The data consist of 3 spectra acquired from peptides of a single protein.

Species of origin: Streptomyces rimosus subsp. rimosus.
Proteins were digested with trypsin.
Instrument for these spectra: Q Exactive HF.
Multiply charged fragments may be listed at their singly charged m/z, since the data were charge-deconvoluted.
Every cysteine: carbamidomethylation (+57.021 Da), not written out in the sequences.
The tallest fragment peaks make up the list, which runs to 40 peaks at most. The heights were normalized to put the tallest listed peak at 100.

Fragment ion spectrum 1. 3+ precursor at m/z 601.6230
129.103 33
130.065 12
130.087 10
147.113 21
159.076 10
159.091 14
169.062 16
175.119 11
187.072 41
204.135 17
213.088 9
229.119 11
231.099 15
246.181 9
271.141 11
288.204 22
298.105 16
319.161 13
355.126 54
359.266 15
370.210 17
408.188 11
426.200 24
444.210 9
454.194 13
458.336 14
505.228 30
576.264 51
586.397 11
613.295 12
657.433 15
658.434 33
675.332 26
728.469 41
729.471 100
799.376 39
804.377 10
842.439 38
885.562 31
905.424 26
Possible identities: {"GSGGKPEWVTEVAGEDGK": "near certain, 99%"}
Peak annotations: 147.113 -> y1; 204.135 -> y2; 319.161 -> y3; 505.228 -> y5; 576.264 -> y6; 675.332 -> y7; 804.377 -> y8; 905.424 -> y9; 613.295 -> b7; 799.376 -> b8; 129.103 -> y1-H2O; 130.087 -> y1-NH3; 444.210 -> y9-H2O++; 159.091 -> imm(W)

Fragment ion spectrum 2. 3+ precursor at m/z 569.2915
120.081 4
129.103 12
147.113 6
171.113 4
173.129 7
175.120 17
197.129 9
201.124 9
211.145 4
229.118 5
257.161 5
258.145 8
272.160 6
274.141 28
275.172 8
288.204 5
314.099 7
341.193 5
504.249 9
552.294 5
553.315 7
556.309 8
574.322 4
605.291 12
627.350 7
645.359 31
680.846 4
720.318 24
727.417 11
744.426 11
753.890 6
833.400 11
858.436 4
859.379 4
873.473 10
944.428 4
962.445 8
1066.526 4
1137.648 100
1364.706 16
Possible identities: {"KSGTVTAVELDTNDQK": "near certain, 99%"}
Peak annotations: 147.113 -> y1; 275.172 -> y2; 504.249 -> y4; 605.291 -> y5; 720.318 -> y6; 833.400 -> y7; 962.445 -> y8; 574.322 -> b6; 645.359 -> b7; 744.426 -> b8; 873.473 -> b9; 129.103 -> y1-H2O; 257.161 -> y2-H2O; 258.145 -> y2-NH3; 944.428 -> y8-H2O; 556.309 -> b6-H2O; 627.350 -> b7-H2O; 272.160 -> internal VTA

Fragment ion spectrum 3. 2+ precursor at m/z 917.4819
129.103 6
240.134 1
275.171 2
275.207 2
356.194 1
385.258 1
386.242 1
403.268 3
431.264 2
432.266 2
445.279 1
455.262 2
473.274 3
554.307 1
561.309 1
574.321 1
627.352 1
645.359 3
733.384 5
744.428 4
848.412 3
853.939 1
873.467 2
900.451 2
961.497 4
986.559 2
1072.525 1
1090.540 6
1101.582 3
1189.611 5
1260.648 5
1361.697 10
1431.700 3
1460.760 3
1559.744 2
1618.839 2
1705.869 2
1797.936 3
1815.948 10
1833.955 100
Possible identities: {"KSGTVTAVELDTNDQKK": "near certain, 99%"}
Peak annotations: 275.207 -> y2; 403.268 -> y3; 733.384 -> y6; 848.412 -> y7; 961.497 -> y8; 1090.540 -> y9; 1189.611 -> y10; 1260.648 -> y11; 1361.697 -> y12; 1460.760 -> y13; 1618.839 -> y15; 1705.869 -> y16; 473.274 -> b5; 574.321 -> b6; 645.359 -> b7; 744.428 -> b8; 873.467 -> b9; 986.559 -> b10; 1101.582 -> b11; 1431.700 -> b14; 1559.744 -> b15; 129.103 -> y1-H2O; 385.258 -> y3-H2O; 386.242 -> y3-NH3; 1072.525 -> y9-H2O; 356.194 -> b4-H2O; 455.262 -> b5-H2O; 627.352 -> b7-H2O; 445.279 -> a5; 1833.955 -> precursor

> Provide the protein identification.
Peptidase propeptide and YPEB domain protein (SRIMR7_08755, A0ABY3YWB7).

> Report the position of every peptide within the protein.
GSGGKPEWVTEVAGEDGK (43-60), KSGTVTAVELDTNDQK (111-126), KSGTVTAVELDTNDQKK (111-127).

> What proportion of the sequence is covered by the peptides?
They account for 35 of the protein's 162 residues (22%).